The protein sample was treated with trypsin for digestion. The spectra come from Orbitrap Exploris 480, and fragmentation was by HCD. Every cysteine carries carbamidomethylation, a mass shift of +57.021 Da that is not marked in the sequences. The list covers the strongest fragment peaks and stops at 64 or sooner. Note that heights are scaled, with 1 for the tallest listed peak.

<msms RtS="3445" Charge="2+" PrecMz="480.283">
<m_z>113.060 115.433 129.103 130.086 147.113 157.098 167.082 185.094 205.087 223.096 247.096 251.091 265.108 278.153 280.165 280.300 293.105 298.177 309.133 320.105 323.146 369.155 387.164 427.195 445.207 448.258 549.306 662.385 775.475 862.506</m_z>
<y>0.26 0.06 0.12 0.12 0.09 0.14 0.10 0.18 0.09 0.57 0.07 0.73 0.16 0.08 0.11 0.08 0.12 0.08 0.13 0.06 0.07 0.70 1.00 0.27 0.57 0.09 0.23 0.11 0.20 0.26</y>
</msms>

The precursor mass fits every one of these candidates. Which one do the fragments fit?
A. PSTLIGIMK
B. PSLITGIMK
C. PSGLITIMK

Answer B: PSLITGIMK. Per candidate, the matched b and y ions number 6 for A, 9 for B and 5 for C.

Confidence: 99%
Fragment ions: y1+ 147.113; y2+ 278.153; y4+ 448.258; y5+ 549.306; y6+ 662.385; y7+ 775.475; y8+ 862.506; b2+ 185.094; b3+ 298.177; y1-H2O+ 129.103; y1-NH3+ 130.086; b2-H2O+ 167.082; b3-H2O+ 280.165; a2+ 157.098